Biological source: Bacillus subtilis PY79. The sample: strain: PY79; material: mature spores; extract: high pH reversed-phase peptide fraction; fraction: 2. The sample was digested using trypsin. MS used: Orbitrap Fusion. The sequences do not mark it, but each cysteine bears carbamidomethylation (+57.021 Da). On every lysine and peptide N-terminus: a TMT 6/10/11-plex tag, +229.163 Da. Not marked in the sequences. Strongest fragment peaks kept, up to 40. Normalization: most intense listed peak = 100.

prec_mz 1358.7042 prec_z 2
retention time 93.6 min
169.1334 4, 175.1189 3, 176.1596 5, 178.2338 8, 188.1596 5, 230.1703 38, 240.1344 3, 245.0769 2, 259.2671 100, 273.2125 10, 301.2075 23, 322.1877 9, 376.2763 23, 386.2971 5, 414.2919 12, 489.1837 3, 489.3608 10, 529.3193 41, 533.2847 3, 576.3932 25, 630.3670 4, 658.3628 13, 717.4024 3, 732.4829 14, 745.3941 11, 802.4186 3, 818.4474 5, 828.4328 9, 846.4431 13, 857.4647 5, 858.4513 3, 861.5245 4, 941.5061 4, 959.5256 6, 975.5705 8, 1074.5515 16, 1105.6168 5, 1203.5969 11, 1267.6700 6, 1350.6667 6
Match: AIDESTIDEFVYENEGVSLK
Probability correct: 0.99
Mods: only the fixed ones
Chemical formula: C115[13C]8H192N24[15N]2O42
Theoretical neutral mass: 2715.3897 Da
Mass error: +1.5 ppm
Intensity explained: 66%
Backbone bonds with an ion: 17 of 19
Protein: Biotin carboxyl carrier protein of acetyl-CoA carboxylase (accB, P49786)
Residues: 13-32
Taxon: Bacillus subtilis
Neutral mass: 2715.394 Da
Order not shown by the fragments: Y12-E13, G16-V17
Annotated peaks:
169.1334 4 n/a, 175.1189 3 n/a, 176.1596 5 n/a, 178.2338 8 n/a, 188.1596 5 n/a, 230.1703 38 whole tag, 240.1344 3 n/a, 245.0769 2 int(DE), 259.2671 100 n/a, 273.2125 10 a1, 301.2075 23 b1, 322.1877 9 n/a, 376.2763 23 y1, 386.2971 5 a2, 414.2919 12 b2, 489.1837 3 n/a, 489.3608 10 y2, 529.3193 41 b3, 533.2847 3 n/a, 576.3932 25 y3, 630.3670 4 a4, 658.3628 13 b4, 717.4024 3 a5, 732.4829 14 y5, 745.3941 11 b5, 802.4186 3 n/a, 818.4474 5 a6, 828.4328 9 b6-H2O, 846.4431 13 b6, 857.4647 5 n/a, 858.4513 3 n/a, 861.5245 4 y6, 941.5061 4 n/a, 959.5256 6 b7, 975.5705 8 y7, 1074.5515 16 b8, 1105.6168 5 n/a, 1203.5969 11 b9, 1267.6700 6 y9, 1350.6667 6 b10